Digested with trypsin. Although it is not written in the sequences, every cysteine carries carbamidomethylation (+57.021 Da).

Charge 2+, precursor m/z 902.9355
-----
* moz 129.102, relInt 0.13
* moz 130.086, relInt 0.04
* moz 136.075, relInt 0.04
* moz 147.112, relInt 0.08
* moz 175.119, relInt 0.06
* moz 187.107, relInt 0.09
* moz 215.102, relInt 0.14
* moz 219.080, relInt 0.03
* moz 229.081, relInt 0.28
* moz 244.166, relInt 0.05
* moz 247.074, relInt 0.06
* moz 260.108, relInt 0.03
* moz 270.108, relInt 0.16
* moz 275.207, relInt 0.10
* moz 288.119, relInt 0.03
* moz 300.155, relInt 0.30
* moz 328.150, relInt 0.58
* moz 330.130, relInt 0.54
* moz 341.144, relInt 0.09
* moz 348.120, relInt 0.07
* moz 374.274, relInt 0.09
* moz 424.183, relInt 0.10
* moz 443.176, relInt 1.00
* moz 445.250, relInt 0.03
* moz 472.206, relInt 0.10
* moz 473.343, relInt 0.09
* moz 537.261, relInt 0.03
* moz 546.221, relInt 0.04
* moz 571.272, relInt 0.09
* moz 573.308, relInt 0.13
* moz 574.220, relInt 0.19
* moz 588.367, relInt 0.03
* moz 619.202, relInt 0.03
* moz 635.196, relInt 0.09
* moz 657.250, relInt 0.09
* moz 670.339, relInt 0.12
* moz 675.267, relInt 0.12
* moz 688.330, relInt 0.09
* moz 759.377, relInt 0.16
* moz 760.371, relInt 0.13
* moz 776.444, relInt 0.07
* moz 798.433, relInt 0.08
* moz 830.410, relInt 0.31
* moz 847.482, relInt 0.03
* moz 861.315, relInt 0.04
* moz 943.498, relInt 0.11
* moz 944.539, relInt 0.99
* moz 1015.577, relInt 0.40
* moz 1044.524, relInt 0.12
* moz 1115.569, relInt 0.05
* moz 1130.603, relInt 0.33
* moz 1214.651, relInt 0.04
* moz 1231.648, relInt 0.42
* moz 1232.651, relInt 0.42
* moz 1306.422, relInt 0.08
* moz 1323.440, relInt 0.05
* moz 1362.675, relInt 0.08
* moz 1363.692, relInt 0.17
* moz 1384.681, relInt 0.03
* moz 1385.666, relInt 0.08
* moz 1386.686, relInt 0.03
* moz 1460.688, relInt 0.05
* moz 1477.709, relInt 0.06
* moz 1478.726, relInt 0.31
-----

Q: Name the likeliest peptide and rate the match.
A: (+42.01)-ADVDMTDAPASTDVVKK (very high, 99%)

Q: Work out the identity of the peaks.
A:
443.176 → b4
944.539 → y9
328.150 → b3
330.130 → int. DVD
1232.651 → y12 M+1
1231.648 → y12
1015.577 → y10
1130.603 → y11
300.155 → a3
229.081 → b2
574.220 → b5
270.108 → int. TDA-H2O
215.102 → int. DV
129.102 → y1-H2O
675.267 → b6
275.207 → y2
472.206 → int. PASTD
374.274 → y3
473.343 → y4
187.107 → int. DV-CO
657.250 → b6-H2O
571.272 → int. PASTDV
147.112 → y1
1362.675 → y13
348.120 → int. DMT
776.444 → y7
247.074 → int. DM
1477.709 → y14
1460.688 → y14-NH3
546.221 → a5
861.315 → b8
130.086 → y1-NH3
847.482 → y8
219.080 → int. DM-CO
588.367 → y5
288.119 → int. TDA
Likely co-fragmented peptide: M(+15.99)QEDDPENTDMPGDATLAADQAQAR/3 at m/z 902.71, with y1 175.119, y4 445.250, y5 573.308, b5 635.196, y7 759.377, y8 830.410, y9 943.498, y14 1384.681